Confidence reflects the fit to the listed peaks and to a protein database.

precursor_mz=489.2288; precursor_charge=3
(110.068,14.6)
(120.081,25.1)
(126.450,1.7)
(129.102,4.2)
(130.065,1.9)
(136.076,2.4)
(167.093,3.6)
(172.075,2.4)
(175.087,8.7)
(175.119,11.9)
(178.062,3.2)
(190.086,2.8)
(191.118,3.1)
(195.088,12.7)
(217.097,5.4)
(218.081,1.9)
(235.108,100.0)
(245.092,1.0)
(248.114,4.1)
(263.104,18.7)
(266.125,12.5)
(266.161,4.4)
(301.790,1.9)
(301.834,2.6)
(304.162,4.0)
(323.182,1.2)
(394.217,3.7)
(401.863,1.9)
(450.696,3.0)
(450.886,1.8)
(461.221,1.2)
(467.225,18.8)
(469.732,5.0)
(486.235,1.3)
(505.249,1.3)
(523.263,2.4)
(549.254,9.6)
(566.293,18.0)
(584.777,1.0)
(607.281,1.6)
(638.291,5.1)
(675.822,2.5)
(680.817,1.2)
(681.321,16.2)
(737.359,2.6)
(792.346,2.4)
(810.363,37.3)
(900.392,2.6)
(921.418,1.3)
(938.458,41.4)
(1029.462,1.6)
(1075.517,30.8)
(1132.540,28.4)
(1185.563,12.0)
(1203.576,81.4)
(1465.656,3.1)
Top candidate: DFAGHKEDVYER
Confidence: 99%
Lower-ranked matches: n/a
PTMs: none
Molecular formula: C64H92N18O22
Mass error: +0.8 ppm
Taxon: Sordaria macrospora
Precursor neutral mass: 1464.665 Da
Specificity: one end was not made by the enzyme
Order not shown by the fragments: none
Assigned peaks: 175.12 -> y1+; 304.16 -> y2+; 467.23 -> y3+; 566.29 -> y4+; 681.32 -> y5+; 810.36 -> y6+; 938.46 -> y7+; 469.73 -> y7++; 1075.52 -> y8+; 1132.54 -> y9+; 1203.58 -> y10+; 401.86 -> y10+++; 675.82 -> y11++; 450.89 -> y11+++; 263.10 -> b2+; 900.39 -> b8+; 450.70 -> b8++; 792.35 -> y6-H2O+; 461.22 -> y7-NH3++; 1185.56 -> y10-H2O+; 245.09 -> b2-H2O+; 235.11 -> a2+; 167.09 -> internal GH-CO; 195.09 -> internal GH; 266.13 -> internal AGH; 266.16 -> internal HK; 323.18 -> internal GHK; 394.22 -> internal AGHK; 120.08 -> imm. F; 136.08 -> imm. Y

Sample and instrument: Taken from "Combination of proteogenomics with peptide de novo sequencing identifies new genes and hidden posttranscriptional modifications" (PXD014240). Organism of origin: Sordaria macrospora. Conditions of this sample: strain: R19027 (wild type); genotype: wild type; genome: PRJNA391581; material: mycelium; time: 7 days; medium: BMM liquid medium; method: trypsin digestion, pH 8. Cleavage enzyme: trypsin.